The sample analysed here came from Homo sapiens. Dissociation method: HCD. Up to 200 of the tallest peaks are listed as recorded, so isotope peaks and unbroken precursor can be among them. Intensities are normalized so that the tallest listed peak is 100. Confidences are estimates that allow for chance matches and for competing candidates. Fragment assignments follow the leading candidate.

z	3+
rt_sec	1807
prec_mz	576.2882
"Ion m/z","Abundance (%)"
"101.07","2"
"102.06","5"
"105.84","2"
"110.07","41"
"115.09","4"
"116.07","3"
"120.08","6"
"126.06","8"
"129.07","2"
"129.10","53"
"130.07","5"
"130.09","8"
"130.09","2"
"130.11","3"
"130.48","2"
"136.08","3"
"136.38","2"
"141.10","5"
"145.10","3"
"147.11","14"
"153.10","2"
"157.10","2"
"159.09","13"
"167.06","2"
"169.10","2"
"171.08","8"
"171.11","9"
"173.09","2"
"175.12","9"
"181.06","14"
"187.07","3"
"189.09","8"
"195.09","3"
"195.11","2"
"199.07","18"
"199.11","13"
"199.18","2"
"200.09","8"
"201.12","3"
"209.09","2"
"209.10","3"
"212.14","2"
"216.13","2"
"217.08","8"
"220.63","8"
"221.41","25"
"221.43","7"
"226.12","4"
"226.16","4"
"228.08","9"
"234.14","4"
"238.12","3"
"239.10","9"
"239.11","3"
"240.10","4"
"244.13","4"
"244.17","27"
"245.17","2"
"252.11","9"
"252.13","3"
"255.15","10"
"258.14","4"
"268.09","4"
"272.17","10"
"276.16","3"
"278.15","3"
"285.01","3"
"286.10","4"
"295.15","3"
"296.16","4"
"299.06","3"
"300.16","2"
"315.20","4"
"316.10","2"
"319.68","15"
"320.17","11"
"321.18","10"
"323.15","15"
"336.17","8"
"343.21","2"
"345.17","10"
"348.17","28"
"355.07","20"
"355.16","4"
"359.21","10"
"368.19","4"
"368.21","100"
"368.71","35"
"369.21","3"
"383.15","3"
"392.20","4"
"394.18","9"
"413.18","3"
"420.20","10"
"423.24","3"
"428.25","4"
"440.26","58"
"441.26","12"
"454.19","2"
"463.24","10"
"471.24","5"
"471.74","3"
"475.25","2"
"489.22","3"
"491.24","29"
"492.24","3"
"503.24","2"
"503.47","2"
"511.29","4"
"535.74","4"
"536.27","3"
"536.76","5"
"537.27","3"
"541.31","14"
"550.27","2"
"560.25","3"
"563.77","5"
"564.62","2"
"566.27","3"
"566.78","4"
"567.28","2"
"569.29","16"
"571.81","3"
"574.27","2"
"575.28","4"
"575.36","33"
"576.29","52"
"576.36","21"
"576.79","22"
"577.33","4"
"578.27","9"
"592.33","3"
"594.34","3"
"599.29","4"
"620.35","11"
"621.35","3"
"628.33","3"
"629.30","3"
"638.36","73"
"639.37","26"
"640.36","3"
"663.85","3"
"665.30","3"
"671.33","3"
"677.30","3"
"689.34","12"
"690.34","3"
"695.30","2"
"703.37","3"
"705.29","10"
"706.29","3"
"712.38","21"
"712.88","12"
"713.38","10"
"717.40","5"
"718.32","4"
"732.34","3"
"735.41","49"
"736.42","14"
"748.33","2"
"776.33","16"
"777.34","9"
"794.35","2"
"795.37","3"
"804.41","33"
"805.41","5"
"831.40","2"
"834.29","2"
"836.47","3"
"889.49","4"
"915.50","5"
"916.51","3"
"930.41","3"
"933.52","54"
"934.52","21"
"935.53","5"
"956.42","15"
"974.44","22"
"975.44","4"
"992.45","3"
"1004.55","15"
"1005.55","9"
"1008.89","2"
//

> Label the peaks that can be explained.
101.07 -> int(AG-CO); 102.06 -> a1; 110.07 -> immonium H; 129.07 -> int(AG); 141.10 -> int(PA-CO); 169.10 -> int(PA); 171.11 -> int(PT-CO); 175.12 -> y1; 189.09 -> a2; 195.09 -> int(GH); 195.11 -> int(PP); 199.07 -> b2-H2O; 199.11 -> int(PT); 209.10 -> int(HA); 217.08 -> b2; 220.63 -> y4²⁺; 226.12 -> int(PAG); 252.11 -> int(GGH); 255.15 -> y2-NH3; 272.17 -> y2; 278.15 -> int(PTP-H2O); 286.10 -> b3-H2O; 296.16 -> int(PTP); 319.68 -> y6²⁺; 323.15 -> int(AGGH); 343.21 -> y3; 359.21 -> y7-H2O²⁺; 368.21 -> y7²⁺; 368.71 -> y7²⁺+i; 369.21 -> y7²⁺+2i; 383.15 -> b4-H2O; 420.20 -> int(PAGGH); 423.24 -> y4-NH3; 440.26 -> y4; 441.26 -> y4+i; 454.19 -> b5-H2O; 475.25 -> y15³⁺; 491.24 -> int(PAGGHA); 492.24 -> int(PAGGHA)+i; 541.31 -> y5; 576.29 -> precursor³⁺; 620.35 -> y6-H2O; 621.35 -> y6-H2O+i; 628.33 -> y13²⁺; 638.36 -> y6; 639.37 -> y6+i; 640.36 -> y6+2i; 663.85 -> y14²⁺; 703.37 -> y15-H2O²⁺; 705.29 -> b8-H2O; 706.29 -> b8-H2O+i; 712.38 -> y15²⁺; 712.88 -> y15²⁺+i; 713.38 -> y15²⁺+2i; 717.40 -> y7-H2O; 735.41 -> y7; 736.42 -> y7+i; 776.33 -> b9-H2O; 777.34 -> b9-H2O+i; 794.35 -> b9; 836.47 -> y8; 915.50 -> y9-H2O; 916.51 -> y9-H2O+i; 933.52 -> y9; 934.52 -> y9+i; 935.53 -> y9+2i; 974.44 -> b11-H2O; 975.44 -> b11-H2O+i; 992.45 -> b11; 1004.55 -> y10; 1005.55 -> y10+i

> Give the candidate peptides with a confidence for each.
Q[Deamidated]SSPAGGHAPTPPTPAPR 99%